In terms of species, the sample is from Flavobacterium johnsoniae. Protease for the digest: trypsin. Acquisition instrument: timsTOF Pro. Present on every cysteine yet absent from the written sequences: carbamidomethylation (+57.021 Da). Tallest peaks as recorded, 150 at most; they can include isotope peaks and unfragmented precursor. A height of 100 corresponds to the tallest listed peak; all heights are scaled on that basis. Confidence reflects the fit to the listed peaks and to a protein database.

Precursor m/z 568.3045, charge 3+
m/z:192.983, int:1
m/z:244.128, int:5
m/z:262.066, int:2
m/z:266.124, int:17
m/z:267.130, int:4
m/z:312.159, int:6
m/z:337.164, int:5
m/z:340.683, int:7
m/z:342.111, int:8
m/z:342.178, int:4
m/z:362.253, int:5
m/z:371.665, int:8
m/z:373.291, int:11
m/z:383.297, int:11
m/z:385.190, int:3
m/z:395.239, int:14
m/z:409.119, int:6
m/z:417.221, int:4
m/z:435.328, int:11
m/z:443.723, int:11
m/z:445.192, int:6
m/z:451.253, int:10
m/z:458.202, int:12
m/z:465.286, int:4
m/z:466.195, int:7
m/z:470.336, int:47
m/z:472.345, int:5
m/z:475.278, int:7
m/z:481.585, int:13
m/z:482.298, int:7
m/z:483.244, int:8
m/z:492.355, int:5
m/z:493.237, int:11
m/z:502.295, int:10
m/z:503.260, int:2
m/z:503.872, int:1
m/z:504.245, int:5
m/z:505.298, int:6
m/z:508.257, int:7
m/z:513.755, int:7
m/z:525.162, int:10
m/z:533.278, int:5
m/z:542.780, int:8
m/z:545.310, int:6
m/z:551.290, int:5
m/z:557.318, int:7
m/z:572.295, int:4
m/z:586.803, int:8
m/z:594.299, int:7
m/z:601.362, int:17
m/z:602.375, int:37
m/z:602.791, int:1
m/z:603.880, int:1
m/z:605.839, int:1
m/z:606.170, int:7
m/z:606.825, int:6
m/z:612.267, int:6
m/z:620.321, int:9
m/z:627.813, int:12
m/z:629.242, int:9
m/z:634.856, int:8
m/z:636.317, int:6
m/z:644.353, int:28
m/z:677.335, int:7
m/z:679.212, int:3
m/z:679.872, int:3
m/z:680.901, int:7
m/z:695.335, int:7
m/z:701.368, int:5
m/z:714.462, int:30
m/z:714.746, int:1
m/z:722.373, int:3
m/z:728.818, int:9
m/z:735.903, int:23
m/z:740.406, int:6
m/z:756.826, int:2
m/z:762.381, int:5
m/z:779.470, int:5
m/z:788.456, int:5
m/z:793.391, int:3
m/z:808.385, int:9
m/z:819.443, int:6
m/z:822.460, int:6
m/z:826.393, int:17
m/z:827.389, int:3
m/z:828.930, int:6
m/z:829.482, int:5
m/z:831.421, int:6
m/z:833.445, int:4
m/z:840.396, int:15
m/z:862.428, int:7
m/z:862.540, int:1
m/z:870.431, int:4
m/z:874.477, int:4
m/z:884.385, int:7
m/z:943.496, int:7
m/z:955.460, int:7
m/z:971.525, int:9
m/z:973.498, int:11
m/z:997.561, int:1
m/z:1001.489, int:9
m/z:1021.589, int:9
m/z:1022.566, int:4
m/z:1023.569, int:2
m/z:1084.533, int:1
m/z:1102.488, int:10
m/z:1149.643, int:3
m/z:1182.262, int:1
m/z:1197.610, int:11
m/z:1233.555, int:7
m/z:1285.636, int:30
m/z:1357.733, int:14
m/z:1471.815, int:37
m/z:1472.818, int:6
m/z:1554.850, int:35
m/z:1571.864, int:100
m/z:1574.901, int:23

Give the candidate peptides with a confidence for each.
MTLAHQGSYLMPLLK - confident

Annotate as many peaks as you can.
470.336 is y4+, 714.462 is y6+, 1021.589 is y9+, 1149.643 is y10+, 1357.733 is y12+, 735.903 is y13++, 1571.864 is y14+, 417.221 is b4+, 826.393 is b8+, 1233.555 is b11+, 722.373 is b13++, 502.295 is y9-H2O++, 634.856 is y11-H2O++, 1554.850 is y14-NH3+, 808.385 is b8-H2O+, 1084.533 is b10-H2O+, 337.164 is internal AHQ, 827.389 is b8+ 13C

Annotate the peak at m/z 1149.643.
Assignment for m/z 1149.643: y10+, i.e. the last 10 residues (QGSYLMPLLK), charge 1+.

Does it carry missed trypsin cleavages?
It has none.

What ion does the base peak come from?
That's y14+ at m/z 1571.864, in other words the last 14 residues (TLAHQGSYLMPLLK), charge 1+.

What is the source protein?
Vacuolar membrane protease (SAMN05444388_10866, A0A1M5RB94), residues 283 to 297.